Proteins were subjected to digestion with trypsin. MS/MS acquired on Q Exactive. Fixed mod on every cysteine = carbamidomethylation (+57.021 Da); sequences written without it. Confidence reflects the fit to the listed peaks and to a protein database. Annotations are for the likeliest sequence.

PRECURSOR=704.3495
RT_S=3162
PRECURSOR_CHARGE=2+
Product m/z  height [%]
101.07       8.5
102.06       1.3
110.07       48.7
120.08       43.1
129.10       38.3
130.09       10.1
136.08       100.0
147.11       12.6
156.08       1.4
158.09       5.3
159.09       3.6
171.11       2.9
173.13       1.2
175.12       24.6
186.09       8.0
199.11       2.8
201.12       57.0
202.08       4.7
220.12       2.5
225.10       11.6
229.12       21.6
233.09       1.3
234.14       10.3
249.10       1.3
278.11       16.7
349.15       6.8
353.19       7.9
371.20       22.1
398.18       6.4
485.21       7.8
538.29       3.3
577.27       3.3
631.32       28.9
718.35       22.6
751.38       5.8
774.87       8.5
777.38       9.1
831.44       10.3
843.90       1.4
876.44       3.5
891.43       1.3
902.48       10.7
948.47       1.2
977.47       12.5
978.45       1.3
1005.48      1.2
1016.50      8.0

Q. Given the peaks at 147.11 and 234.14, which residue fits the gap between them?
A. Spacing 87.03 -> serine (S), residue mass 87.03.

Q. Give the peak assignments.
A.
147.11: y1 +K
234.14: y2 +S
371.20: y3 +H
631.32: y5 +PY
718.35: y6 +S
831.44: y7 +L
902.48: y8 +A
229.12: b2 +DL
777.38: b7
129.10: y1-H2O
130.09: y1-NH3
353.19: y3-H2O
201.12: a2
158.09: int(NA-CO)
186.09: int(NA)
225.10: int(HS)
278.11: int(YN)
349.15: int(YNA)
398.18: int(PYH)
485.21: int(SPYH)
110.07: Imm-H
136.08: Imm-Y

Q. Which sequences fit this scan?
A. DLYNALSPYHSK, 0.99

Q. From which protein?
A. DENN (AEX-3) domain-containing protein (MOK9.21, F4JZV9), residues 654 to 665; number of other genes with the same peptide: 3.

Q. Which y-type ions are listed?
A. y1, y2, y3, y5, y6, y7 and y8.